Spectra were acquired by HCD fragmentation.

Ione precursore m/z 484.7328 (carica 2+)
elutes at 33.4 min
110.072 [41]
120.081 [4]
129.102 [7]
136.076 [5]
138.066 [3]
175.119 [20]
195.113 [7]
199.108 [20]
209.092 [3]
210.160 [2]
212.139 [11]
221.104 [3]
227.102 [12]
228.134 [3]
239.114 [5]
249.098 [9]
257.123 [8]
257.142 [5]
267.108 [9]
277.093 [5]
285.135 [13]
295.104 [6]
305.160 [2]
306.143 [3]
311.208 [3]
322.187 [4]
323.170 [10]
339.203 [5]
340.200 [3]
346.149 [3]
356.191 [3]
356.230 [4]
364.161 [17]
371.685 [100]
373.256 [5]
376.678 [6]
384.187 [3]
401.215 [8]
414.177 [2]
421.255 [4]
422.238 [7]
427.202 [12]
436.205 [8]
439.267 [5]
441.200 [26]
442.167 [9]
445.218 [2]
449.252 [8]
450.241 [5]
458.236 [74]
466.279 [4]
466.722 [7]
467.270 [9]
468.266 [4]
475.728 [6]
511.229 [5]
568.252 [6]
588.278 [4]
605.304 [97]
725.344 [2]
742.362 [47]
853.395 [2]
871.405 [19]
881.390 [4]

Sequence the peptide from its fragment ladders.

The neutral mass is 967.451 Da for the 2+ precursor at m/z 484.7328.

Reading from the C-terminal end, the y series starts at water plus a proton (19.018):
y1 175.119: +156.101 = R
y3 401.215: +226.096 = a gap that could be E + P
y4 458.236: +57.021 = G
y5 605.304: +147.068 = F
y6 742.362: +137.058 = H
y7 871.405: +129.043 = E
Whole peptide (MH+) minus the last y ion: 97.05 = P

b ladder as read from the N-terminus, with a proton (1.007) as the base:
b2 227.102: +226.095 = a gap that could be E + P
b3 364.161: +137.059 = H
b4 511.229: +147.068 = F
b5 568.252: +57.023 = G
End of the b ladder to MH+ - H2O: 382.20 = a gap, left open

Putting the steps together: PEHFG<gap 226.096>R. This is not a full sequence.

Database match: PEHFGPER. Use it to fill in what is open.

Gap 226.096 -> PE (226.095)
The whole peptide comes to 967.451 Da, against 967.451 measured.

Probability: 99%
Interpreted peaks:
371.685: y6^2
605.304: y5
458.236: y4
742.362: y6
110.072: imm H
199.108: a2
175.119: y1
871.405: y7
364.161: b3
285.135: int(HF)
227.102: b2
427.202: y7-18^2
249.098: int(EH-18)
267.108: int(EH)
401.215: y3
436.205: y7^2
475.728: p-18^2
568.252: b5
257.142: int(HF-28)
511.229: b4
239.114: int(EH-28)
120.081: imm F
588.278: y5-17
209.092: b2-18
346.149: b3-18
384.187: y3-17
853.395: y7-18
414.177: int(EHF)